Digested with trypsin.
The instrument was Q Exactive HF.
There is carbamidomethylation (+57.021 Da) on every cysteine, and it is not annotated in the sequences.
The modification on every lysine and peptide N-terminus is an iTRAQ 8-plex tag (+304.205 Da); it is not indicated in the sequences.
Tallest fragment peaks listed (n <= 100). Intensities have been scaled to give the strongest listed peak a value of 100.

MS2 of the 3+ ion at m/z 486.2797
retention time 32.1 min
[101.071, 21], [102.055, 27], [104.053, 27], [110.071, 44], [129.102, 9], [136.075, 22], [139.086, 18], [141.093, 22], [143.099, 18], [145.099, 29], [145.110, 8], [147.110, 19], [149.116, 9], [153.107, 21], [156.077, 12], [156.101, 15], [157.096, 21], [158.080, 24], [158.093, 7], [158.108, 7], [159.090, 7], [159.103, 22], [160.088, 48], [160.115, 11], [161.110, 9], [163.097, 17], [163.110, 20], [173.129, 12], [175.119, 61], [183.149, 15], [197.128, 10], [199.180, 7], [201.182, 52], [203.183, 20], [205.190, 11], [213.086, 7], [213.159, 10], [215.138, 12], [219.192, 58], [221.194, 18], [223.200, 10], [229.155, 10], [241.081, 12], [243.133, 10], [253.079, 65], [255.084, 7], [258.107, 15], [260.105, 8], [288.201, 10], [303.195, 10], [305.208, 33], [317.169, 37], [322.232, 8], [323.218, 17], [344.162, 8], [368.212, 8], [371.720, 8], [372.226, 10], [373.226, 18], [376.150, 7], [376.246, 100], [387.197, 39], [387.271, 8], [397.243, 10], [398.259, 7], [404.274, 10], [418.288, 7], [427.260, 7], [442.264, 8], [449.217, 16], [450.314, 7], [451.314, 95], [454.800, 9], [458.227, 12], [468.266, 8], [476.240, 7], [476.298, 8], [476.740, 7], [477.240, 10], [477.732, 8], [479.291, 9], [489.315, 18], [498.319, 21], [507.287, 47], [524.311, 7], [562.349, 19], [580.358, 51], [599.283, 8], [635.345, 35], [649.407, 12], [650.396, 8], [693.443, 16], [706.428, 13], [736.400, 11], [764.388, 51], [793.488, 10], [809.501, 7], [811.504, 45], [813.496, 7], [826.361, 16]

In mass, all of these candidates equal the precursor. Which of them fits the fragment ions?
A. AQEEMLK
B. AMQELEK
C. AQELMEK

AMQELEK, labeled B. Matched b and y ion counts: 2 for A, 7 for B and 3 for C.

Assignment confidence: 0.98
Peak annotations:
b1	376.246
y1	451.314
y2	580.358
b4	764.388
b2	507.287
b3	635.345
imm. M	104.053
imm. E	102.055
imm. Q	101.071
y2-18	562.349
y3	693.443
a2	479.291